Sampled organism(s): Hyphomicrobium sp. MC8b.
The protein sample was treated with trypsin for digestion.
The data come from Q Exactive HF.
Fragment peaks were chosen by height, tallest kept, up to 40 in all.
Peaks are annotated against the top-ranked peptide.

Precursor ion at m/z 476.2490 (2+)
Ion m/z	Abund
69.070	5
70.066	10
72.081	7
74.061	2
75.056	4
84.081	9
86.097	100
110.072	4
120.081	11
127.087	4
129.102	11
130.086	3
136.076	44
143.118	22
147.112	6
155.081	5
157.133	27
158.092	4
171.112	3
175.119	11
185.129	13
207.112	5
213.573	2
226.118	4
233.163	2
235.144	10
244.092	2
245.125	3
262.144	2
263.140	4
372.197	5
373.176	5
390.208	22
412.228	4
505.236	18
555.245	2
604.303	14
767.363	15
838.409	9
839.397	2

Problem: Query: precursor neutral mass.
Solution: 950.483 Da [(m/z − 1.00728) × 2].

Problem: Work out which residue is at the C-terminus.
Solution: That is arginine (R).

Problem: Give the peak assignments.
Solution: Imm-V (72.08), Imm-L/I (86.10), Imm-Y (136.08), a2 (157.13), y1-NH3 (158.09), y1 (175.12), b2 (185.13), internal YV-CO (235.14), internal DQ (244.09), y2-NH3 (245.13), internal YV (263.14), y3-H2O (372.20), y3 (390.21), y4 (505.24), y5 (604.30), y6 (767.36), y7 (838.41)

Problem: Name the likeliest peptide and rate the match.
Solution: IAYVDQSR
Certainty: 99%

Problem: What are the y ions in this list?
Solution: y1, y3, y4, y5, y6 and y7.

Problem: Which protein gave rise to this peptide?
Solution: Energy-dependent translational throttle protein EttA (ettA, A0A1I7NWI9, Hyphomicrobium facile), residues 384 to 391 (shared; other genes: 1).

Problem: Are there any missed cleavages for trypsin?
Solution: No missed sites.

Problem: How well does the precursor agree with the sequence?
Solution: The error is +1.4 ppm relative to the theoretical m/z of 476.2483.